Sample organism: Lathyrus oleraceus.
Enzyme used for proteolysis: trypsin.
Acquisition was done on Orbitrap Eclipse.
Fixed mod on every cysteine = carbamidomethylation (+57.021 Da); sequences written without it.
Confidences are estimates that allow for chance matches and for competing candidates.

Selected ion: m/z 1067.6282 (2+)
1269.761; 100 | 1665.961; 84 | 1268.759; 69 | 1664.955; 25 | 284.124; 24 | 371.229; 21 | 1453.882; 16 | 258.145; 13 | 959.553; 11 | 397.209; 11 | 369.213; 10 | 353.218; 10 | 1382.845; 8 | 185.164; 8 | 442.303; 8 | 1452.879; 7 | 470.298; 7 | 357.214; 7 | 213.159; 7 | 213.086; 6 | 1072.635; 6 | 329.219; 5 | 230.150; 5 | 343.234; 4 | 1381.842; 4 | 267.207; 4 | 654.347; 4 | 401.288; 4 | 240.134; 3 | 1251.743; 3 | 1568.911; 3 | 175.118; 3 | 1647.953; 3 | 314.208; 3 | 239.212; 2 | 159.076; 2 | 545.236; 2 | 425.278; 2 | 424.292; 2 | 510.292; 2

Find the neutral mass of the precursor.
Evaluating 2 × (m/z − 1.00728) gives 2133.242 Da.

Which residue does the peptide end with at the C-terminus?
Arginine [R].

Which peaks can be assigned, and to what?
- 175.118: y1 +R
- 401.288: y3 +LL
- 959.553: y9
- 1072.635: y10 +I
- 1268.759: y12 +PV
- 1381.842: y13 +I
- 1452.879: y14 +A
- 1664.955: y16 +PD
- 213.159: b2 +IV
- 314.208: b3 +T
- 371.229: b4 +G
- 470.298: b5 +V
- 353.218: b4-H2O
- 185.164: a2
- 343.234: a4
- 442.303: a5
- 240.134: internal VTG-H2O
- 258.145: internal VTG
- 284.124: internal PDA
- 357.214: internal VTGV
- 397.209: internal PDAI
- 1269.761: y12 13C

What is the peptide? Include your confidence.
1) IVTGVPDAIPVIGSSVVELLR, probability 99%

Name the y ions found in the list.
y1, y3, y9, y10, y12, y13, y14 and y16.

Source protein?
Cytochrome b6 (petB, D5MAM0, Pisum sativum), residues 150 to 170.

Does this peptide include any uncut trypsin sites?
Zero.

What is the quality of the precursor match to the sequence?
With a calculated m/z of 1067.6277, the error comes to +0.4 ppm.